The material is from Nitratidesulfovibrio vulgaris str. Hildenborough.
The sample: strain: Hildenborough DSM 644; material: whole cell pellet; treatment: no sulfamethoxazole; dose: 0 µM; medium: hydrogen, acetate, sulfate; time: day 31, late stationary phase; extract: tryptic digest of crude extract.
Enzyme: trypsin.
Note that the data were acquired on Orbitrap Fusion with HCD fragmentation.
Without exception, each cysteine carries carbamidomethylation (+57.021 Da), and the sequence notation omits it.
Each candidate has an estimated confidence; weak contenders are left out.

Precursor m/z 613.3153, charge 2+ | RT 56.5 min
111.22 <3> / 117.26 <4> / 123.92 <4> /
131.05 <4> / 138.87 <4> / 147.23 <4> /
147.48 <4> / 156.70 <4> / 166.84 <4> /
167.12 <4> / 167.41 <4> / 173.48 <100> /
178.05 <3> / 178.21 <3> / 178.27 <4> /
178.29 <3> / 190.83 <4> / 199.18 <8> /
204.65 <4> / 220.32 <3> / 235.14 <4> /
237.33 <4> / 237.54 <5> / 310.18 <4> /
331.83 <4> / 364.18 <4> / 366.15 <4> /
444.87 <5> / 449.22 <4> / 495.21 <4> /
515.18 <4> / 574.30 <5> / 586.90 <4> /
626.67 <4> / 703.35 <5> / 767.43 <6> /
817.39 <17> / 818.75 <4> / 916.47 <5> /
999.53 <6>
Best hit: (pyro)-QVVVNEGPSWK
Estimated confidence: highly likely
Mods: cyclisation to pyroglutamate on the N-terminus
Monoisotopic mass: 1224.6139 Da
Bond coverage: 4 of 10
Species: Nitratidesulfovibrio vulgaris
Neutral mass: 1224.616 Da
Residues the ladder does not order: Q1-V3, G7-K11
Explained peaks: 817.39 (y7), 916.47 (y8), 703.35 (y6), 574.30 (y5), 310.18 (b3)